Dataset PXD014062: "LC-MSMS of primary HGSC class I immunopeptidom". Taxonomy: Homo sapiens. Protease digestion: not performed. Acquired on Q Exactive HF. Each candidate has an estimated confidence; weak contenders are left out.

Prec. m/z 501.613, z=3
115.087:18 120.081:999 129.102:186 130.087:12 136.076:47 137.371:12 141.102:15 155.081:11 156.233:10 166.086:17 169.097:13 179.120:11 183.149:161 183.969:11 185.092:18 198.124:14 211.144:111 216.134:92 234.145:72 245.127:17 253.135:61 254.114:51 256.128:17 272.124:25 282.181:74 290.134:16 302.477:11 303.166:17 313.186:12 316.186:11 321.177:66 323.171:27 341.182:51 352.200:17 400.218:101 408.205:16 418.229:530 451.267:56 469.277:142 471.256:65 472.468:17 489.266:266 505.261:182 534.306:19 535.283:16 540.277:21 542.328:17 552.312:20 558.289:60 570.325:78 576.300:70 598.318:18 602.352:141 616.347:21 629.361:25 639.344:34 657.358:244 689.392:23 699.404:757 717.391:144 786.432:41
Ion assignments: [(234.15, "y2"), (321.18, "y3"), (418.23, "y4"), (489.27, "y5"), (602.35, "y6"), (699.40, "y7"), (471.26, "b5"), (558.29, "b6"), (657.36, "b7"), (129.10, "y1-H2O"), (130.09, "y1-NH3"), (216.13, "y2-H2O"), (303.17, "y3-H2O"), (400.22, "y4-H2O"), (540.28, "b6-H2O"), (639.34, "b7-H2O"), (629.36, "a7"), (141.10, "int AP-CO"), (155.08, "int GP"), (169.10, "int AP"), (183.15, "int PL-CO"), (185.09, "int PS"), (211.14, "int PL"), (245.13, "int FP"), (254.11, "int PSS-H2O"), (256.13, "int APS"), (272.12, "int PSS"), (282.18, "int PLA"), (341.18, "int GPSV"), (120.08, "immonium F")]
Ranked matches:
* STKGPSVFPLAPSSK - 0.90
PTMs: none
Formula: C68H111N17O21
Calculated monoisotopic mass: 1501.8140 Da
Cleavages seen: 9 of 14
Precursor neutral mass: 1501.817 Da
Residues whose order the peaks leave open: S1-P5, S14-K15